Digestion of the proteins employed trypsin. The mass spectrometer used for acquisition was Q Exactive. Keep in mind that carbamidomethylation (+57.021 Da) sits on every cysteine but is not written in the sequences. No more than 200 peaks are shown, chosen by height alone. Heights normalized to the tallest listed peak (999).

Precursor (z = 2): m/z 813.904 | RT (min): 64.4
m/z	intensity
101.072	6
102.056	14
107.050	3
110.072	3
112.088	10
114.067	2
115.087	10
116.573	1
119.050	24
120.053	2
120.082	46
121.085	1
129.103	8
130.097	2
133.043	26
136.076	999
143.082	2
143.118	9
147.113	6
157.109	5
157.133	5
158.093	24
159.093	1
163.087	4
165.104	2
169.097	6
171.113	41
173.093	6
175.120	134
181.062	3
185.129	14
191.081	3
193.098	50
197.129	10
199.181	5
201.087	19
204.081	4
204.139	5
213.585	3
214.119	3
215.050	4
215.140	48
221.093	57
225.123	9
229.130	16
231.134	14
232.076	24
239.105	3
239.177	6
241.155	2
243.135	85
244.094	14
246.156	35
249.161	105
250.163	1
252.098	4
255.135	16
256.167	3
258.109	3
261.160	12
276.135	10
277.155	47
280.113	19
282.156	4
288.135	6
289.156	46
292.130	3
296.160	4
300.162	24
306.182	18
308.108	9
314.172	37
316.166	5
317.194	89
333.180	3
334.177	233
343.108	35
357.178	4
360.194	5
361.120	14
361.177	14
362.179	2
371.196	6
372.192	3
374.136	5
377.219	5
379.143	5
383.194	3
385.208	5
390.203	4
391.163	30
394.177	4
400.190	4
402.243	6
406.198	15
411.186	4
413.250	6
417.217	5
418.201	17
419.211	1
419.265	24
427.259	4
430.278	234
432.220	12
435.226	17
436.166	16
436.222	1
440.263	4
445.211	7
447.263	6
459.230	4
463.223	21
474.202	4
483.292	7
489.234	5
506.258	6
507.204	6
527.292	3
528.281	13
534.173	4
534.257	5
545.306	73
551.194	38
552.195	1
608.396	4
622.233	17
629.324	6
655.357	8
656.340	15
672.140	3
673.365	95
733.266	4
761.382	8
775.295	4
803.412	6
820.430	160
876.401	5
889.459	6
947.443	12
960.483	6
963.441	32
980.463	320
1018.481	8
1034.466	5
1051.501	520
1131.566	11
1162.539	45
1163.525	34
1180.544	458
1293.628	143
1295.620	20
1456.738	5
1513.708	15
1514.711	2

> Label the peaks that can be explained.
175.120: y1 +R, 246.156: y2 +A, 317.194: y3 +A, 430.278: y4 +I, 545.306: y5 +D, 673.365: y6 +Q, 820.430: y7 +F, 980.463: y8 +C, 1051.501: y9 +A, 1180.544: y10 +E, 1293.628: y11 +L, 1513.708: y13 +GY, 171.113: b2 +LG, 334.177: b3 +Y, 447.263: b4 +L, 157.109: y1-H2O, 158.093: y1-NH3, 229.130: y2-NH3, 413.250: y4-NH3, 527.292: y5-H2O, 528.281: y5-NH3, 655.357: y6-H2O, 656.340: y6-NH3, 803.412: y7-NH3, 963.441: y8-NH3, 1034.466: y9-NH3, 1162.539: y10-H2O, 1163.525: y10-NH3, 316.166: b3-H2O, 629.324: b6-H2O, 143.118: a2, 306.182: a3, 419.265: a4, 115.087: int. AA-CO, 143.082: int. AA, 157.133: int. IA-CO, 173.093: int. EA-CO, 185.129: int. IA, 193.098: int. GY-CO, 201.087: int. EA, 204.081: int. AC-CO, 215.140: int. LE-CO, 221.093: int. GY, 225.123: int. LE-H2O, 232.076: int. AC, 243.135: int. LE, 244.094: int. QD, 249.161: int. YL-CO, 256.167: int. IAA, 276.135: int. FQ, 277.155: int. YL, 280.113: int. CF-CO, 296.160: int. LEA-H2O, 308.108: int. CF, 314.172: int. LEA, 343.108: int. EAC-H2O, 357.178: int. QDI, 361.120: int. EAC, 371.196: int. DIAA, 379.143: int. ACF, 391.163: int. FQD, 406.198: int. YLE, 436.166: int. CFQ, 463.223: int. GYLE, 474.202: int. LEAC, 507.204: int. ACFQ, 551.194: int. CFQD, 101.072: imm Q, 102.056: imm E, 112.088: imm R-NH3, 120.082: imm F, 133.043: imm C(cam), 136.076: imm Y, 121.085: imm F 13C, 250.163: int. YL-CO 13C, 552.195: int. CFQD 13C, 1514.711: y13 13C

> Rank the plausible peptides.
LGYLEACFQDIAAR
Chance of being right: 0.99